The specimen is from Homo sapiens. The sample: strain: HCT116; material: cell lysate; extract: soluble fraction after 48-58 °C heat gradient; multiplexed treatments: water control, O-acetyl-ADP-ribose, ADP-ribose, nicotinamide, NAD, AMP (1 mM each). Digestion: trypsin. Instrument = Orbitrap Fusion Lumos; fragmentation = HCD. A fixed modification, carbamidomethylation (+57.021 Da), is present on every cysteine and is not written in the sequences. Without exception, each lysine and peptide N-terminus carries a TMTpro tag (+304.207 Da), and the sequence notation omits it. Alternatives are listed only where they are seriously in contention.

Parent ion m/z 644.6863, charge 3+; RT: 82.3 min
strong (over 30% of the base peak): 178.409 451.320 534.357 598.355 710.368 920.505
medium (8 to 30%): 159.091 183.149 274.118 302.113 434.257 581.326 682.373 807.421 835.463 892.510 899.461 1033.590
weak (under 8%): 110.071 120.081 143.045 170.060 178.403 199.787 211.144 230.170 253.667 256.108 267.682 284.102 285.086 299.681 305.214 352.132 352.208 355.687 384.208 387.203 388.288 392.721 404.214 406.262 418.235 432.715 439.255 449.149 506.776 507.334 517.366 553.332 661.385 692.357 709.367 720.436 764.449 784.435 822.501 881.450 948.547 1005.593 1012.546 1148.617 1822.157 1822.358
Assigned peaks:
  120.081 imm. F
  159.091 imm. W
  183.149 internal PL-CO
  211.144 internal PL
  267.682 y2-CH4SO^2
  274.118 internal N[Deamidated]W-CO
  299.681 y2^2
  302.113 internal N[Deamidated]W
  305.214 tag ion
  384.208 y3-NH3^2
  392.721 y3^2
  406.262 a1
  434.257 b1
  439.255 internal PLLN[Deamidated]
  449.149 internal N[Deamidated]WM[Oxidation]
  451.320 y1
  506.776 y5^2
  534.357 y2-CH4SO
  553.332 a2
  581.326 b2
  598.355 y2
  682.373 a3
  692.357 b3-H2O
  710.368 b3
  720.436 y3-CH4SO
  784.435 y3
  807.421 b4
  835.463 y4-CH4SO
  881.450 y4-H2O
  892.510 a5
  899.461 y4
  920.505 b5
  948.547 y5-CH4SO
  1005.593 a6
  1012.546 y5
  1033.590 b6
  1148.617 b7
Call: EFEPLLN[Deamidated]WM[Oxidation]K
Conf.: 99%
Runners-up: none in contention
Mods: deamidation on N7 and oxidation on M9 | Elemental formula: C78[13C]14H140N14[15N]4O24S | Calculated monoisotopic mass: 1931.0360 Da | Mass error: +0.6 ppm | Share of listed intensity explained: 80% | Bonds covered: 9 of 9 | Protein: Endoplasmin (HSP90B1, P14625) | Residues: 614-623 | Species: Homo sapiens